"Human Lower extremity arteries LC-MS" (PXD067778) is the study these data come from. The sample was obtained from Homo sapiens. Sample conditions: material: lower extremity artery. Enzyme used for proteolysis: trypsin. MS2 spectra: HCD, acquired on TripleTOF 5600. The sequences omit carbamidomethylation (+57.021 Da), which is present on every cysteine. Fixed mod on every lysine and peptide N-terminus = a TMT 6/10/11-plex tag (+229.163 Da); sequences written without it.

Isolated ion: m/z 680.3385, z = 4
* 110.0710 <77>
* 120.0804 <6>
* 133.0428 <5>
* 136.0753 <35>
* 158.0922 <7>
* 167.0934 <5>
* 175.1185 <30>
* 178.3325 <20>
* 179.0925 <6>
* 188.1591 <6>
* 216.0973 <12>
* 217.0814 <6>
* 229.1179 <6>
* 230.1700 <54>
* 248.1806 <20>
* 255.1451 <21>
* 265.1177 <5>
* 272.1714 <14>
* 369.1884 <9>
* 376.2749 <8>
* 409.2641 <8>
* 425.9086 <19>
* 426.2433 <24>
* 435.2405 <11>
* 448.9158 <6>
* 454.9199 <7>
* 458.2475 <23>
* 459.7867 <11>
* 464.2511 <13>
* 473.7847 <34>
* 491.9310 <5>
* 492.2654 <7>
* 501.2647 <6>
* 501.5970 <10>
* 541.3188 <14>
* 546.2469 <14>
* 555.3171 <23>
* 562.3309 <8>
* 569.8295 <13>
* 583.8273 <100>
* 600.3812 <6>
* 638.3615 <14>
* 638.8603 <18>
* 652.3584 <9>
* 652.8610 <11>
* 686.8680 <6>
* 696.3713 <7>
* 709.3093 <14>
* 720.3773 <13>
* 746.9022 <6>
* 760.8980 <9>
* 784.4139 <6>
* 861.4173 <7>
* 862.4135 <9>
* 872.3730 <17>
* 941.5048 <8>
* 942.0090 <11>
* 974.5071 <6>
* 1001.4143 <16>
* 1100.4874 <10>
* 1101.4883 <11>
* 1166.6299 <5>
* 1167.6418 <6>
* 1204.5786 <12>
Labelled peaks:
175.1185: y1
272.1714: y2
546.2469: y4
709.3093: y5
872.3730: y6
1001.4143: y7
1100.4874: y8
409.2641: b3²⁺
473.7847: b4²⁺
555.3171: b5²⁺
583.8273: b6²⁺
652.3584: b7²⁺
435.2405: b7³⁺
464.2511: b8³⁺
158.0922: y1-NH3
255.1451: y2-NH3
369.1884: y3-NH3
686.8680: b8-H2O²⁺
217.0814: internal-SE
229.1179: internal-EV
110.0710: imm H
133.0428: imm C(cam)
136.0753: imm Y
230.1700: intact tag
652.8610: b7²⁺ M+1
1101.4883: y8 M+1
What it could be:
- TKEEYGHSEVVEYYCNPR (confidence 99%)
Formula: C114[13C]8H182N28[15N]2O38S
Intensity explained: 59%
Bonds covered: 13 of 17
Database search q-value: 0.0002